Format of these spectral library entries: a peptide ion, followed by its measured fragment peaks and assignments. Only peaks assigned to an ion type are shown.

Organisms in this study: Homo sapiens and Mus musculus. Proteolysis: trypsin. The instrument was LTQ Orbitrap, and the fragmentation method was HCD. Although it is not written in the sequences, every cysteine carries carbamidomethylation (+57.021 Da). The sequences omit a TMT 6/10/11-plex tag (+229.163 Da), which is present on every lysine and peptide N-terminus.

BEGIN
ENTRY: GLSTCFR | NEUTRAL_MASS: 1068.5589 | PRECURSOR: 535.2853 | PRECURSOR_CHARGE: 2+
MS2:
[112.087,0.12] Imm-R-NH3
[120.081,0.77] Imm-F
[133.043,0.45] Imm-C(cam)
[158.092,0.38] y1-NH3
[175.119,1.00] y1
[230.170,0.69] whole tag
[287.191,0.33] b1
[305.161,0.38] y2-NH3
[322.187,0.18] y2
[372.281,0.25] a2
[400.275,0.43] b2
[459.312,0.10] a3
[465.191,0.25] y3-NH3
[469.297,0.15] b3-H2O
[482.217,0.12] y3
[487.307,0.59] b3
[526.280,0.11] precursor-H2O 2+
[560.360,0.30] a4
[570.344,0.34] b4-H2O
[583.265,0.13] y4
[588.355,0.75] b4
[670.296,0.28] y5
[720.390,0.65] a5
[730.374,0.11] b5-H2O
[748.385,0.62] b5
[783.380,0.17] y6
END
Assignment confidence: almost certain, 99%

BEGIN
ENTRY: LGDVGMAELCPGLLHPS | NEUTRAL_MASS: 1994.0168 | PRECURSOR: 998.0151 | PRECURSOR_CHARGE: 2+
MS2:
[110.071,0.89] Imm-H
[133.043,0.16] Imm-C(cam)
[155.081,0.32] internal PG
[201.087,0.11] internal AE
[203.102,0.37] y2
[223.155,0.09] internal LH-CO
[230.170,0.79] whole tag
[235.119,0.31] internal HP
[251.150,0.17] internal LH
[268.165,0.29] internal PGL
[315.112,0.24] internal CPG
[315.259,0.16] a1
[322.151,0.16] y3-H2O
[340.162,0.09] y3
[343.254,0.23] b1
[515.302,0.87] b3
[614.370,0.21] b4
[671.392,0.54] b5
[774.437,0.20] a6
[802.432,0.58] b6
[873.469,0.46] b7
[974.517,0.18] a8
[1002.511,1.00] b8
[1087.600,0.08] a9
[1088.604,0.08] a9 isotope
[1115.595,0.35] b9
[1247.630,0.12] a10
[1248.632,0.17] a10 isotope
[1275.625,0.22] b10
[1276.626,0.33] b10 isotope
END
Assignment confidence: almost certain, 99%

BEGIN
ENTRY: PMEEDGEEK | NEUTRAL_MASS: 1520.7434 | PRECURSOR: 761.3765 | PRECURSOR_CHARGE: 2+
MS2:
[230.170,1.00] whole tag
[376.275,0.37] y1
[430.268,0.06] a2
[458.262,0.08] b2
[505.317,0.09] y2
[559.310,0.07] a3
[587.305,0.09] b3
[691.380,0.23] y4
[716.348,0.05] b4
[806.405,0.06] y5
[831.373,0.21] b5
[935.449,0.04] y6
[989.442,0.04] a7
[1017.436,0.07] b7
END
Assignment confidence: almost certain, 99%

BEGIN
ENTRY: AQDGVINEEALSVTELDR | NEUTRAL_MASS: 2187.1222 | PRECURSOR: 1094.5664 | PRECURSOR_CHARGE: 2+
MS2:
[158.092,0.11] y1-NH3
[175.119,0.92] y1
[228.134,0.08] internal IN
[230.170,0.94] whole tag
[231.097,0.15] internal TE
[244.092,0.16] internal QD
[273.119,0.12] y2-NH3
[273.212,0.24] a1
[301.207,0.38] b1
[373.135,0.12] internal NEE
[401.271,0.10] a2
[403.229,0.23] y3
[429.266,0.26] b2
[444.172,0.13] internal NEEA
[544.293,1.00] b3
[601.314,0.52] b4
[633.319,0.11] y5
[672.387,0.56] a5
[700.382,0.82] b5
[732.386,0.10] y6
[813.465,0.45] b6
[819.419,0.14] y7
[927.508,0.23] b7
[932.502,0.10] y8
[1003.539,0.28] y9
[1056.551,0.18] b8
[1132.580,0.21] y10
[1185.592,0.23] b9
[1256.627,0.21] b10
[1261.621,0.10] y11
[1358.640,0.11] y12-NH3
[1375.663,0.21] y12
[1488.747,0.19] y13
[1644.837,0.51] y15
END
Assignment confidence: almost certain, 99%

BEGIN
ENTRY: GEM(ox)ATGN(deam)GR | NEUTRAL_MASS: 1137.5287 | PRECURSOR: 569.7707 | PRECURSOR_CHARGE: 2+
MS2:
[112.087,0.03] Imm-R-NH3
[158.092,0.10] y1-NH3
[175.119,0.16] y1
[215.113,0.07] y2-NH3
[230.170,0.11] whole tag
[232.140,0.79] y2
[287.191,0.04] b1
[330.141,0.03] y3-NH3
[388.239,0.16] a2
[404.189,0.05] y4
[416.234,0.10] b2
[488.209,0.04] y5-NH3
[499.271,0.07] b3-CH4SO
[537.772,1.00] precursor-CH4SO 2+
[560.766,0.04] precursor-H2O 2+
[576.272,0.06] y6
[659.309,0.07] y7-CH4SO
[671.356,0.05] b5-CH4SO
[728.377,0.05] b6-CH4SO
[843.403,0.37] b7-CH4SO
[900.424,0.03] b8-CH4SO
END
Assignment confidence: almost certain, 99%